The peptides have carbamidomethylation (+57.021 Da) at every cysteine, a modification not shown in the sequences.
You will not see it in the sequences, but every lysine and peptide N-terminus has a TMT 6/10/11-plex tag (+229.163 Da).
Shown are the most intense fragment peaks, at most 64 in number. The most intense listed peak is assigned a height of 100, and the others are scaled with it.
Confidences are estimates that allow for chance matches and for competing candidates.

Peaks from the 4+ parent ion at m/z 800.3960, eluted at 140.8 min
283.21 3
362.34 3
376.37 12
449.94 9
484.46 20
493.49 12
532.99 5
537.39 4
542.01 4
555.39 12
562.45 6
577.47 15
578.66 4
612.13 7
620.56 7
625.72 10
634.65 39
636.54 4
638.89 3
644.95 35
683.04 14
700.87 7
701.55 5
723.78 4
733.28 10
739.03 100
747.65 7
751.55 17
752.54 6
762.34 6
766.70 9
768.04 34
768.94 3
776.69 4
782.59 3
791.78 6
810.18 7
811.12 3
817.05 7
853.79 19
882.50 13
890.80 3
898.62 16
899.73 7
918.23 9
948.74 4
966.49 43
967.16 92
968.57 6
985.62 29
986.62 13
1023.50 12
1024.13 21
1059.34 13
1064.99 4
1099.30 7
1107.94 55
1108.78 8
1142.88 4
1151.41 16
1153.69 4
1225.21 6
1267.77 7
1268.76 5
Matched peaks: 376.37 (y1), 562.45 (y3), 636.54 (y9^2), 766.70 (y11^2), 810.18 (y12^2), 853.79 (y13^2), 918.23 (y14^2), 966.49 (y15^2), 644.95 (y15^3), 1023.50 (y16^2), 1059.34 (y17^2), 1107.94 (y18^2), 1151.41 (y19^2), 768.04 (y19^3), 882.50 (y22^3), 555.39 (b3), 751.55 (b5), 898.62 (b6), 449.94 (b6^2), 985.62 (b7), 493.49 (b7^2), 542.01 (b8^2), 1153.69 (b9), 577.47 (b9^2), 1267.77 (b10), 634.65 (b10^2), 747.65 (b12^2), 537.39 (b3-18), 484.46 (b7-18^2), 683.04 (b11^2 or y16^3), 752.54 (b5 M+1), 899.73 (b6 M+1), 986.62 (b7 M+1), 1268.76 (b10 M+1)
Suggested sequence: HTSPVFSPANPESSMEDCLAHLGEK
P(correct): 0.99
Runners-up: none found
Calculated mass: 3197.5527 Da
Intensity explained: 60%
Protein match: Bcl-2-like protein 13 (BCL2L13, Q9BXK5)
Residues: 86-110
Protein's organism: Homo sapiens
Neutral mass: 3197.555 Da
Order taken from the database: H1-S3, P4-V5, M15-E16, D17-L22, G23-E24

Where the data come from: The sample is from Homo sapiens. Sample details: run type: fraction series; strain: Jurkat; material: cells; health: T-cell acute lymphoblastic leukemia cell line; time: 4 hours; tmt channels: vehicle (DMSO) x3, ALV1 1 µM, ALV2 1 µM; fraction: 16. The protein sample was treated with trypsin for digestion. Fragment spectra were generated by CID and measured on Orbitrap Fusion Lumos. The fragment scans are low resolution (about ±0.5 m/z).